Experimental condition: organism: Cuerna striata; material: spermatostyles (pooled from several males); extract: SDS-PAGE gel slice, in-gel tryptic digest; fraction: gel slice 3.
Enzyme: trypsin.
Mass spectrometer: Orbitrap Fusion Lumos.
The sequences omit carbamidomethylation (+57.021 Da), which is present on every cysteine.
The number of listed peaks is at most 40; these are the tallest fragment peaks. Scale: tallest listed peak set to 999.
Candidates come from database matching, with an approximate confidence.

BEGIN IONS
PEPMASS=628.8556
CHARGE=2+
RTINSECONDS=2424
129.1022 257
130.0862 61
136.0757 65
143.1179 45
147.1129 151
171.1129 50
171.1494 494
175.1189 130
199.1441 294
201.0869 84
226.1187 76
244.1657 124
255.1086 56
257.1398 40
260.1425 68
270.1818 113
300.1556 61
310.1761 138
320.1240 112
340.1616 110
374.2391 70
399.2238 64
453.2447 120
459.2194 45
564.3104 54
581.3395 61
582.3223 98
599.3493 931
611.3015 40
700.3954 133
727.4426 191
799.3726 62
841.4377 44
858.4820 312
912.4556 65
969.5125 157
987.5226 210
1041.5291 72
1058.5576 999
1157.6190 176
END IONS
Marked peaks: 147.11 (y1 +K); 374.24 (y3 +NL); 599.35 (y5 +PQ); 727.44 (y6 +K); 858.48 (y7 +M); 987.52 (y8 +E); 1058.56 (y9 +A); 1157.62 (y10 +V); 199.14 (b2 +VV); 270.18 (b3 +A); 399.22 (b4 +E); 129.10 (y1-H2O); 130.09 (y1-NH3); 582.32 (y5-NH3); 969.51 (y8-H2O); 1041.53 (y9-NH3); 171.15 (a2); 143.12 (int VA-CO); 171.11 (int VA); 201.09 (int AE); 226.12 (int PQ); 260.14 (int MK); 300.16 (int VAE); 340.16 (int PQN); 453.24 (int PQNL)
Candidate: VVAEMKPQNLK (99%)
Theoretical neutral mass: 1255.6958 Da | Mass error: +0.6 ppm | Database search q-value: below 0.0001 | Order not fixed by the main ion series: P7-Q8, N9-L10